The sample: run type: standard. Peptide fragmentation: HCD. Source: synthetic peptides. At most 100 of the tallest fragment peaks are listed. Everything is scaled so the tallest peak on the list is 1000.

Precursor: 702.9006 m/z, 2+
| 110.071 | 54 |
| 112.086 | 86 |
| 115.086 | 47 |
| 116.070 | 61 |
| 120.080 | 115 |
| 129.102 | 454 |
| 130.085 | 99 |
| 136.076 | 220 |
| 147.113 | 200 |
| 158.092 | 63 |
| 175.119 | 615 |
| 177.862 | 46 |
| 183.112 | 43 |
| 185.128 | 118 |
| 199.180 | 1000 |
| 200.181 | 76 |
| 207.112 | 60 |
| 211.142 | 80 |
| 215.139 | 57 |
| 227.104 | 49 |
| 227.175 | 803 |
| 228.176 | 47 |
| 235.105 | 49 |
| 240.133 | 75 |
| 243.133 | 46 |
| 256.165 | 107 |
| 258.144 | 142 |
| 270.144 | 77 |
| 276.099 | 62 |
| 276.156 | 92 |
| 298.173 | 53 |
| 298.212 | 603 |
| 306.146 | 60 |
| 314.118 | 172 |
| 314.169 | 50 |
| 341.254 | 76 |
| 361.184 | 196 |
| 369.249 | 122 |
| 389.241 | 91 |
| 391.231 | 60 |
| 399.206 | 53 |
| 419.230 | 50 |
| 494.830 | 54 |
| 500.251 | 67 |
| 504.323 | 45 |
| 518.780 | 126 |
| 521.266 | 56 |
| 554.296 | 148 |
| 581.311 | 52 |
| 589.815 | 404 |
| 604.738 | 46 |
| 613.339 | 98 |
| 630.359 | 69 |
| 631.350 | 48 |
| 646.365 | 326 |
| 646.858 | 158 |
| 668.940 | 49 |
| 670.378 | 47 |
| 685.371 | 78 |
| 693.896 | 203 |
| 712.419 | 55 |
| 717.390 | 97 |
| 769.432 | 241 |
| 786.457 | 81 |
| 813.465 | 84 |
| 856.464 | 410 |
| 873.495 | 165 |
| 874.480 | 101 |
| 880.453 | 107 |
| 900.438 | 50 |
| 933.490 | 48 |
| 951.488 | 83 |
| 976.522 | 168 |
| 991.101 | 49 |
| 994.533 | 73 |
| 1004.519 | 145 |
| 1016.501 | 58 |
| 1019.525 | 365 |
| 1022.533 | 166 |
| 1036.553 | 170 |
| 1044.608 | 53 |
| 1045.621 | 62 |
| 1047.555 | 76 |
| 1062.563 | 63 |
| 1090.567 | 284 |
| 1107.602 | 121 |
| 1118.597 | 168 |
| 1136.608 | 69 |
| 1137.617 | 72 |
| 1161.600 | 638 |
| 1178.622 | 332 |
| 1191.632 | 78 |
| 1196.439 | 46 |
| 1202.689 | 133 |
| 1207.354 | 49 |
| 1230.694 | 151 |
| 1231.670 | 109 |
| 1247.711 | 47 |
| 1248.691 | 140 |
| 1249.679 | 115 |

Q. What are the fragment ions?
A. y1 175.119 | y3 361.184 | y5 630.359 | y7 786.457 | y8 873.495 | y9 1036.553 | y9^2+ 518.780 | y10 1107.602 | y10^2+ 554.296 | y11 1178.622 | y11^2+ 589.815 | y12^2+ 646.365 | b2 227.175 | b3 298.212 | b4 369.249 | b10 1044.608 | b12 1230.694 | y1-17 158.092 | y4-17 500.251 | y5-17 613.339 | y6-17 712.419 | y7-17 769.432 | y8-17 856.464 | y9-17 1019.525 | y10-17 1090.567 | y11-17 1161.600 | y11-17^2+ 581.311 | a2 199.180 | a4 341.254 | a12 1202.689 | prec-18^2+ 693.896 | internal IA 185.128 | internal IAA 256.165 | internal AAY 306.146 | internal IAAY 419.230 | immonium R-17 112.086 | immonium Y 136.076 | a2 iso1 200.181

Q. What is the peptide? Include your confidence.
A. LIAAYSGVLRGER
Probability correct: 0.99

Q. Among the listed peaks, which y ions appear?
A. y1, y3, y5, y7, y8, y9, y10, y11 and y12.

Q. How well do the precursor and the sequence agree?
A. The theoretical value, m/z 702.9015, yields a relative error of -1.3 ppm.